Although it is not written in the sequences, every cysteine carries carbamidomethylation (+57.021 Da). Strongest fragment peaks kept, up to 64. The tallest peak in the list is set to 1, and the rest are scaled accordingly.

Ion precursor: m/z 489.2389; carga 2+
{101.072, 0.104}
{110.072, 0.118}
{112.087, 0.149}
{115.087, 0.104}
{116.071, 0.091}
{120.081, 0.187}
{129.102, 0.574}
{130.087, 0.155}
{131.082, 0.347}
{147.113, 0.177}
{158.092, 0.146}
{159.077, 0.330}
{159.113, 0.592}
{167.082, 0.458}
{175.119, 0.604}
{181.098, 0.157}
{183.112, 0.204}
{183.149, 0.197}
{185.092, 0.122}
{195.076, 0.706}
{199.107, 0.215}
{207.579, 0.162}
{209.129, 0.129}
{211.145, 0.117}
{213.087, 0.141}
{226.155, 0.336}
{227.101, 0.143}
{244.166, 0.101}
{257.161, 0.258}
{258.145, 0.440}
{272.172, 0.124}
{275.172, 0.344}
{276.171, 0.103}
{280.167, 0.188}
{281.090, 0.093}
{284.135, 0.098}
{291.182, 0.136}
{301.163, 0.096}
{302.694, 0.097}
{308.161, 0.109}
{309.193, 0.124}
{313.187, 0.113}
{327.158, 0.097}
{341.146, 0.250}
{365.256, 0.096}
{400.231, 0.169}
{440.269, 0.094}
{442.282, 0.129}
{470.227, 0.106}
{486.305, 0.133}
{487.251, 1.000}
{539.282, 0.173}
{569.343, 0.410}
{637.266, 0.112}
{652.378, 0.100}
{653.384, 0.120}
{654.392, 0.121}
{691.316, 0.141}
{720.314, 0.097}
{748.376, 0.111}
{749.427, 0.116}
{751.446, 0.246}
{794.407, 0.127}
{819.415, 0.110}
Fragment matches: y1 147.113 | y2 275.172 | y4 487.251 | b2 281.090 | y1-H2O 129.102 | y1-NH3 130.087 | y2-H2O 257.161 | y2-NH3 258.145 | y4-NH3 470.227 | b2-H3PO4 183.112 | b3-H3PO4 280.167 | PDQ internal 341.146 | imm. Q 101.072
Shortlist:
#1 LS[Phospho]PIPDQK (confident, 99%)
Calculated monoisotopic mass: 976.4631 Da | Explained intensity: 29% | Backbone bonds with an ion: 4 of 7 | Order not fixed by the main ion series: L1-S2, P3-I4, P5-D6

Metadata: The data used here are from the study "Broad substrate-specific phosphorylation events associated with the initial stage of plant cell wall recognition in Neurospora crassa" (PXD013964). The sample was sourced from Neurospora crassa. Recorded for this sample: strain: FGSC 2489; genotype: wild type; medium: Vogel's salts, pre-grown on 2% sucrose; treatment: cellobiose; dose: 0.5%; time: 2 minute; extract: IMAC phosphopeptide enrichment. The enzyme used for digestion was trypsin. The experiment used Q Exactive as its mass spectrometer.